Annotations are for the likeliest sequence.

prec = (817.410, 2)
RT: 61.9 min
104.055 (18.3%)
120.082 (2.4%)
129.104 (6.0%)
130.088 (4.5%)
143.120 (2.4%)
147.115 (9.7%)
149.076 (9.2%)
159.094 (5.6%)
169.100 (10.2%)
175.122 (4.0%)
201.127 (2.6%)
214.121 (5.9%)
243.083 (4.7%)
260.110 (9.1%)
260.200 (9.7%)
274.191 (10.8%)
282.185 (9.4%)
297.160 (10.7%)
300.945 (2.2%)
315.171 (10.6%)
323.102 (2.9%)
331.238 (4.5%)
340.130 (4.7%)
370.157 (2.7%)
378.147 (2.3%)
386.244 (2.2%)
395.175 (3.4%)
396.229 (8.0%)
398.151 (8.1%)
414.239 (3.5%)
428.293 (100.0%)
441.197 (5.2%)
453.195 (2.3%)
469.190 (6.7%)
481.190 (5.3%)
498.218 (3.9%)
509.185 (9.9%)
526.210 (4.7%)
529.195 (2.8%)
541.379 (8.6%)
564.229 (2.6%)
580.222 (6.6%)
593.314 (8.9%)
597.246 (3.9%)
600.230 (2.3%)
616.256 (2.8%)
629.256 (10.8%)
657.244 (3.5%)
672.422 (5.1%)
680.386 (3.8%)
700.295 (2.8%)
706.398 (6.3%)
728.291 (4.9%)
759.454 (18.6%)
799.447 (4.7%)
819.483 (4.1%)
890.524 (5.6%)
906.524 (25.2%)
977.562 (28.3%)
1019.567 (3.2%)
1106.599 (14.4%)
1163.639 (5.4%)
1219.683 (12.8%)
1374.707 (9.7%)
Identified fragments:
104.06	immonium M
120.08	immonium F
129.10	y_1-H2O
130.09	y_1-NH3
147.12	y_1
159.09	immonium W
169.10	int. PA
243.08	b_2-NH3
260.11	b_2
260.20	y_2
282.19	int. IPA
331.24	y_3
340.13	int. QN[Ammonia-loss]GG
398.15	int. N[Ammonia-loss]GGW
428.29	y_4
541.38	y_5
672.42	y_6
700.30	a_7
728.29	b_7
759.45	y_7
906.52	y_8
977.56	y_9
1163.64	y_10
1374.71	y_13
Top hit: MQN[Ammonia-loss]GGWAFSMIPAIK, 70%
Precursor neutral mass: 1632.805 Da

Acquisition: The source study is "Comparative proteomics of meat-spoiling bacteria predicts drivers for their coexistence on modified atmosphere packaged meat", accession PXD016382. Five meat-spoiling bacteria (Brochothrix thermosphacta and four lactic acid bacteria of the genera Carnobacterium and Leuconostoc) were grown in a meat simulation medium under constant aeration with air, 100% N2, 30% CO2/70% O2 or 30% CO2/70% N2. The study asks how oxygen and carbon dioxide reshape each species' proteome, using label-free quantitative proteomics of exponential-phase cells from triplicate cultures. Proteolytic enzyme: trypsin. The fragmentation method was HCD, and the measurements were made on Q Exactive HF-X.